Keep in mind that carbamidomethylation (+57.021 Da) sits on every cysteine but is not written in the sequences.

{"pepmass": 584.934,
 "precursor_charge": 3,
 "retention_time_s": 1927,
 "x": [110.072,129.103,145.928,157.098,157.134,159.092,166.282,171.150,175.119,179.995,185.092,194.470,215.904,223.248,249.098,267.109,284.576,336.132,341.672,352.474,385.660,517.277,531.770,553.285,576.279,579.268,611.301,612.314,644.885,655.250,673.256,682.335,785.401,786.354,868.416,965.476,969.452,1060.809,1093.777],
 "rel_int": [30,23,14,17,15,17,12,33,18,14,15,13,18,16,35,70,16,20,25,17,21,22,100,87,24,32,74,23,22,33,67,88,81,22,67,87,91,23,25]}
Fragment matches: [(175.119, "y1"), (611.301, "y5"), (682.335, "y6"), (341.672, "y6^2"), (868.416, "y7"), (965.476, "y8"), (531.770, "y9^2"), (267.109, "b2"), (249.098, "b2-H2O"), (336.132, "b3-H2O"), (673.256, "b6-H2O"), (385.660, "b7-H2O^2"), (157.098, "int(SP-CO)"), (185.092, "int(SP)"), (110.072, "Imm-H"), (159.092, "Imm-W")]
Sequence: Q[+0.9840]HSYSSPPWAGQHNR
Chance of being right: 99%
Runners-up: n/a
PTMs: deamidation on Q1
Monoisotopic mass: 1751.7764 Da
Backbone bonds with an ion: 7 of 14
Observed mass: 1751.780 Da

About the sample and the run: Sample origin: Homo sapiens. Fragmentation: HCD.